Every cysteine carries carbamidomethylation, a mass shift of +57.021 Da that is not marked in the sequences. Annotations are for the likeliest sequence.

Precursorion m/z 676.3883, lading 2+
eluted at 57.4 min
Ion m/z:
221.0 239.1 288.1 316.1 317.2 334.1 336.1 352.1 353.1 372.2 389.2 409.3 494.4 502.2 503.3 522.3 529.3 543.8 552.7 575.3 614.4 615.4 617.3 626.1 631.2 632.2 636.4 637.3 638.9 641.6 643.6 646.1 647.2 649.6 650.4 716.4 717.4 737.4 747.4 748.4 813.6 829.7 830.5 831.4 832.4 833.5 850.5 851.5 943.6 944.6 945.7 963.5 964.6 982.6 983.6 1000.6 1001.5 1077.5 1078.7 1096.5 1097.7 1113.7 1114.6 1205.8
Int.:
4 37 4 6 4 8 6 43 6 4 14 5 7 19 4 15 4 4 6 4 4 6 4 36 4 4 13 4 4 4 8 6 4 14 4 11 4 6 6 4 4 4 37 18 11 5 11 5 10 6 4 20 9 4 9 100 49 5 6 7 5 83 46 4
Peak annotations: 221.0 = b2-H2O; 239.1 = b2; 334.1 = b3-H2O; 352.1 = b3; 353.1 = b3 M+1; 372.2 = y3-NH3; 389.2 = y3; 409.3 = b4; 494.4 = a5; 502.2 = y4; 503.3 = y4 M+1; 522.3 = b5; 615.4 = y5; 626.1 = y11++; 636.4 = b6; 637.3 = b6 M+1; 716.4 = y6; 717.4 = y6 M+1; 737.4 = b7; 830.5 = y7; 831.4 = y7 M+1; 850.5 = b8; 851.5 = b8 M+1; 943.6 = y8; 944.6 = y8 M+1; 963.5 = b9; 964.6 = b9 M+1; 982.6 = y9-H2O; 983.6 = y9-NH3; 1000.6 = y9; 1001.5 = y9 M+1; 1077.5 = b10; 1113.7 = y10; 1114.6 = y10 M+1; 1205.8 = b11
Suggested sequence: THIGINTIINQK
Certainty: 99%
Formula: C59H102N18O18; Theoretical neutral mass: 1350.7619 Da; Mass error: +0.1 ppm; Share of listed intensity explained: 82%; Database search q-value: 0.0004; Order taken from the database: none

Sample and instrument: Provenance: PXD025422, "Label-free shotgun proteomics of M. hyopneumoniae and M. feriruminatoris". Species listed for the study: Mesomycoplasma hyopneumoniae 232 and Mycoplasma feriruminatoris. Sample conditions: strain: 232; material: cells; medium: Hayflick medium without glucose with 0.5% sodium pyruvate; time: 48 h growth. Digestion was done with trypsin. Instrument: LTQ Orbitrap Velos, CID. The fragment scans are low resolution (about ±0.5 m/z).